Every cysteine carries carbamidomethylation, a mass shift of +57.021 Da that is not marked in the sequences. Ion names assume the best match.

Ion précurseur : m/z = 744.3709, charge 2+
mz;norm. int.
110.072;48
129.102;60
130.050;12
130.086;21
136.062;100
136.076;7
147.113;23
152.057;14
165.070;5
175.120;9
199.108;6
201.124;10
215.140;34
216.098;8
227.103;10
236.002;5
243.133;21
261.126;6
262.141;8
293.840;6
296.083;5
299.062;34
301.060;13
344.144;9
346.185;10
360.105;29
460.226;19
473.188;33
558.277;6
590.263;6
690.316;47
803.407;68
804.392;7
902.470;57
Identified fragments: 175.12 y1; 346.19 y3; 460.23 y4; 690.32 y6; 803.41 y7; 902.47 y8; 243.13 b2; 473.19 b4; 215.14 a2; 344.14 internal DDI; 360.11 internal EDD
First choice: IEDDIVITENGNR (very strong, 99%)
Modified residues: none | Theoretical neutral mass: 1486.7264 Da | Error: +0.6 ppm | Backbone bonds with an ion: 8 of 12 | Measured neutral mass: 1486.727 Da | Residues whose order the peaks leave open: I1-E2, T8-E9, G11-N12

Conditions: Sample details: organism: Bacillus sp. The protease here was trypsin.